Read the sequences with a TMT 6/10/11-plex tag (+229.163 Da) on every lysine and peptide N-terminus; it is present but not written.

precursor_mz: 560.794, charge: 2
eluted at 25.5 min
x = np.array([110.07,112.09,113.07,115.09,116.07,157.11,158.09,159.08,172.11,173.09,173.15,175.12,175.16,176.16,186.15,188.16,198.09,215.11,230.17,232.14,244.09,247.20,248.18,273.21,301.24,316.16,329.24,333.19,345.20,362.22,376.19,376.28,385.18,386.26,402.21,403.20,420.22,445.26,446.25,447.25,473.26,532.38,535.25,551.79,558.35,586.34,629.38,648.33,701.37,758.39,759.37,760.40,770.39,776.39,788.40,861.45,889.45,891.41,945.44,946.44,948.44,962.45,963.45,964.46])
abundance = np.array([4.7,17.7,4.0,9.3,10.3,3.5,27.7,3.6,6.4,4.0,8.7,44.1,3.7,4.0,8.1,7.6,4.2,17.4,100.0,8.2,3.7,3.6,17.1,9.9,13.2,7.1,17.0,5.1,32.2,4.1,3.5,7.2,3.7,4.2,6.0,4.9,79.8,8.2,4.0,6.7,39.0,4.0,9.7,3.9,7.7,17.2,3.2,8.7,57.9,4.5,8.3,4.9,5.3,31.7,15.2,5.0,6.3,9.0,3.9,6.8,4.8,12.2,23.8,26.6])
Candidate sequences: {"DQLDSTGR": "confident, 99%"}
Molecular formula: C42[13C]4H78N13[15N]O18
Calculated monoisotopic mass: 1119.5723 Da
Explained intensity: 69%
From protein: Transcription termination factor 2 (TTF2, Q9UNY4)
Taxon: Homo sapiens
Measured neutral mass: 1119.573 Da
Peak annotations: 230.17 = cleaved tag, 420.22 = y4, 701.37 = b4, 175.12 = y1, 473.26 = b2, 345.20 = b1, 776.39 = y7, 158.09 = y1-NH3, 112.09 = R-NH3 immonium, 215.11 = y2-NH3, 586.34 = b3, 788.40 = b5, 535.25 = y5, 648.33 = y6, 759.37 = y7-NH3, 232.14 = y2, 445.26 = a2, 558.35 = a3, 316.16 = y3-NH3, 889.45 = b6, 402.21 = y4-H2O, 770.39 = b5-H2O, 333.19 = y3, 861.45 = a6, 403.20 = y4-NH3, 760.40 = a5, 758.39 = y7-H2O, 551.79 = precursor-H2O++, 159.08 = int. TG, 157.11 = y1-H2O

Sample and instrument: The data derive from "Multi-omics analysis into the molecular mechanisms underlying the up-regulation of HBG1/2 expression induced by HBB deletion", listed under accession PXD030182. Organism(s): Homo sapiens. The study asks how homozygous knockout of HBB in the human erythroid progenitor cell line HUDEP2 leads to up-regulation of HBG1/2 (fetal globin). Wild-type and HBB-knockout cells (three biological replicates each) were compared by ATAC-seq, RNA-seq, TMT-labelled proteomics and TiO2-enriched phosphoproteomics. Sample conditions: strain: HUDEP2; material: cells; mixed conditions: wild type and HBB knockout. Digestion of the proteins employed trypsin. How were the spectra acquired? On LTQ Orbitrap, using HCD.